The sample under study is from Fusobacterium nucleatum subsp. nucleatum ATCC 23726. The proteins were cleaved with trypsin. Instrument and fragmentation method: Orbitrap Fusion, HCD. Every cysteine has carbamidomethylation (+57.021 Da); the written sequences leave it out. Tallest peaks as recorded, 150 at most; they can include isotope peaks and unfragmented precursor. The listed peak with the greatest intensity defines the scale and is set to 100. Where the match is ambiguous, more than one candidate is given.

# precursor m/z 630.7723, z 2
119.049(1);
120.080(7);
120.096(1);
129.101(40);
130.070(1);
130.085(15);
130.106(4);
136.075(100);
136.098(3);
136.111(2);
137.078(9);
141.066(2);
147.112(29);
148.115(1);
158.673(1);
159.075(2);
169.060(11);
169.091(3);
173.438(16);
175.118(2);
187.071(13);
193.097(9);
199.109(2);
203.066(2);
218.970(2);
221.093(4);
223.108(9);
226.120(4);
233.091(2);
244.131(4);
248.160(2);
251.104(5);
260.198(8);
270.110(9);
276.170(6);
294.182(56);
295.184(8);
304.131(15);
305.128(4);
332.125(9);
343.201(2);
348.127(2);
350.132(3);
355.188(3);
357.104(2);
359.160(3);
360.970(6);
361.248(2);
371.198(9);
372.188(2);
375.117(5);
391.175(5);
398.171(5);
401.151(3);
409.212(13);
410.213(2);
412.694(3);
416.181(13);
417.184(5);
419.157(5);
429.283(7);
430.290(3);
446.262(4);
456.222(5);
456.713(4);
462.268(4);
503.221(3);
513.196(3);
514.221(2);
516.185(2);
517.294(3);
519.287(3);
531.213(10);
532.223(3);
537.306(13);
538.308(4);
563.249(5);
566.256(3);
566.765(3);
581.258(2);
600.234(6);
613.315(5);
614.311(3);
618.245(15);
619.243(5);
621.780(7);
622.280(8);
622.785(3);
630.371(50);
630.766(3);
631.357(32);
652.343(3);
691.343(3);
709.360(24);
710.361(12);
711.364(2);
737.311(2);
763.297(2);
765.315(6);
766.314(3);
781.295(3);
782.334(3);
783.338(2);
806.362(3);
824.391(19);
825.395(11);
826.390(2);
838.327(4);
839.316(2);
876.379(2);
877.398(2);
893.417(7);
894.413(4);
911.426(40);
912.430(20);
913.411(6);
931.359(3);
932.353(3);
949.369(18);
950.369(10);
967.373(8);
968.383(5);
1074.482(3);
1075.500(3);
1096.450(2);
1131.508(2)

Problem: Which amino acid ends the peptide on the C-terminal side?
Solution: The residue is lysine (K).

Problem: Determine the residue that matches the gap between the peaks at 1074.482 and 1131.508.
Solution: Gap: 57.026 | Match: glycine (G) | Residue mass: 57.021

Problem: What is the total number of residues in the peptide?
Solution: Peptide length = 11 residues.

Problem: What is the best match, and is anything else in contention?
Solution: EGYSDGDKDFK
Confidence in the match: secure

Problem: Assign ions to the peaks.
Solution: 136.075 [imm Y], 294.182 [y2], 911.426 [y8], 147.112 [y1], 709.360 [y6], 912.430 [y8+i], 824.391 [y7], 949.369 [b9-H2O], 130.085 [y1-NH3], 416.181 [internal-DGDK], 409.212 [y3], 537.306 [y4], 187.071 [b2], 710.361 [y6+i], 825.395 [y7+i], 169.060 [b2-H2O], 950.369 [b9-H2O+i], 193.097 [internal-GY-CO], 137.078 [imm Y+i], 332.125 [b3-H2O], 223.108 [internal-YS-CO], 295.184 [y2+i], 967.373 [b9], 622.280 [prec-H2O^2+i], 120.080 [imm F], 621.780 [prec-H2O^2], 893.417 [y8-H2O], 419.157 [b4-H2O], 251.104 [internal-YS], 968.383 [b9+i], 417.184 [internal-DGDK+i], 375.117 [internal-SDGD], 538.308 [y4+i], 244.131 [internal-DK], 894.413 [y8-H2O+i], 221.093 [internal-GY], 566.256 [y10^2], 412.694 [y7^2], 1074.482 [y9], 622.785 [prec-H2O^2+2i], 691.343 [y6-H2O], 652.343 [y5], 350.132 [b3], 806.362 [y7-H2O], 355.188 [y6^2], 519.287 [y4-H2O], 359.160 [internal-DKD], 1096.450 [b10-H2O], 203.066 [internal-SD], 410.213 [y3+i], 711.364 [y6+2i], 159.075 [a2], 1131.508 [y10], 148.115 [y1+i]

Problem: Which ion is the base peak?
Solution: The annotation at m/z 136.075 is imm Y, which stands for the immonium ion of tyrosine.

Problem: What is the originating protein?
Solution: Receptor family ligand-binding protein (HMPREF0397_0475, D5RB90), residues 205 to 215.

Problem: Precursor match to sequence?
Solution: The mass error is -0.4 ppm, as the calculated m/z is 630.7726.